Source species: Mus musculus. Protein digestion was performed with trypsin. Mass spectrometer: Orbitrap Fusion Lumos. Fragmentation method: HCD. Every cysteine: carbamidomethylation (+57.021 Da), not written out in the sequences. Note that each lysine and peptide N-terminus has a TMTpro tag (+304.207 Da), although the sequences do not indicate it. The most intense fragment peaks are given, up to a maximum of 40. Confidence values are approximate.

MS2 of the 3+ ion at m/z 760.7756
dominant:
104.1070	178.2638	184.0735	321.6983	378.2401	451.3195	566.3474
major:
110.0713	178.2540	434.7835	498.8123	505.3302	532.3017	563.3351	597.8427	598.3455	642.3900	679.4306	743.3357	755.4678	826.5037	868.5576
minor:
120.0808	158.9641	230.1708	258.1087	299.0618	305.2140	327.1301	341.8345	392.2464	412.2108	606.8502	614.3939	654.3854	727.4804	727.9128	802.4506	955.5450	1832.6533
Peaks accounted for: 451.3195 (y1 +K), 566.3474 (y2 +D), 679.4306 (y3 +I), 826.5037 (y4 +F), 955.5450 (y5 +E), 392.2464 (b1 +S), 505.3302 (b2 +L), 642.3900 (b3 +H), 321.6983 (b3++), 755.4678 (b4 +L), 378.2401 (b4++), 868.5576 (b5 +I), 434.7835 (b5++), 498.8123 (b6++ +Q), 563.3351 (b7++ +E), 606.8502 (b8++ +S), 727.9128 (b10++ +LE), 597.8427 (b8-H2O++), 654.3854 (b9-H2O++), 614.3939 (a3), 727.4804 (a4), 258.1087 (internal QE), 110.0713 (imm(H)), 120.0808 (imm(F)), 305.2140 (whole tag), 598.3455 (b8-H2O++ iso1)
Interpretation: SLHLIQESLEFIDK (very high, 99%)
Matched intensity: 65% | Bond coverage: 13 of 13 | Protein's organism: Mus musculus | Order not shown by the fragments: none